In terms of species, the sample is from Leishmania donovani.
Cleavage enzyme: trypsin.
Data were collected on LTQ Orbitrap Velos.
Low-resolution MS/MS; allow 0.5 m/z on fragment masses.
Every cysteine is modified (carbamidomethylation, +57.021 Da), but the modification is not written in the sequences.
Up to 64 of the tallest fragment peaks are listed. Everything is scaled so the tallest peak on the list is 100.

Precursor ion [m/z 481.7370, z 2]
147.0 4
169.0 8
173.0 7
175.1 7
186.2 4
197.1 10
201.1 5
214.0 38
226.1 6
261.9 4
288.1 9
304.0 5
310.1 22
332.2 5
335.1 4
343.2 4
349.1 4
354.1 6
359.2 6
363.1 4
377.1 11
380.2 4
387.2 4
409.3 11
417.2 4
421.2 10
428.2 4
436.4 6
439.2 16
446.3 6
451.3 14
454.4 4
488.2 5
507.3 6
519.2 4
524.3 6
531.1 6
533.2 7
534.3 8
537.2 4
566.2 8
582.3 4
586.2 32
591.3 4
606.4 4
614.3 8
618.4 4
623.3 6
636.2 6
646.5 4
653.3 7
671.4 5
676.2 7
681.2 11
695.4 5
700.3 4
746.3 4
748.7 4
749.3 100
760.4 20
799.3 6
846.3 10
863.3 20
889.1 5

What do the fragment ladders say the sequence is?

Precursor record: m/z 481.7370 | charge 2+ | neutral mass 961.459 Da.

In the y series, reading runs from the C-terminus and begins at water plus a proton (19.018):
y1 147.0: +128.0 = K/Q
y2 310.1: +163.1 = Y
y3 439.2: +129.1 = E
y4 586.2: +147.0 = F
y5 749.3: +163.1 = Y
y6 863.3: +114.0 = N
Last y ion to MH+: 99.2 = V

b series, read from the N-terminus, starting from a proton (1.007):
b2 214.0: +213.0 = possibly G + R, or N + V (order not shown)
b3 377.1: +163.1 = Y
b4 524.3: +147.2 = F
b5 653.3: +129.0 = E
From: last b ion; to: whole peptide (MH+ - H2O); difference: 291.2 = possibly C(+57.02) + M, or K/Q + Y (order not shown)

The spectrum matches VNYFEYK, whose calculated mass is 961.455 Da. Telling K from Q takes more than these masses.

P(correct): 99%
Explained peaks: {"749.3": "y5", "214.0": "b2", "586.2": "y4", "310.1": "y2", "863.3": "y6", "439.2": "y3", "377.1": "b3", "846.3": "y6-NH3", "421.2": "y3-H2O", "197.1": "b2-NH3", "653.3": "b5", "799.3": "b6-NH3", "359.2": "b3-H2O", "524.3": "b4", "507.3": "b4-NH3", "636.2": "b5-NH3", "349.1": "a3", "147.0": "y1"}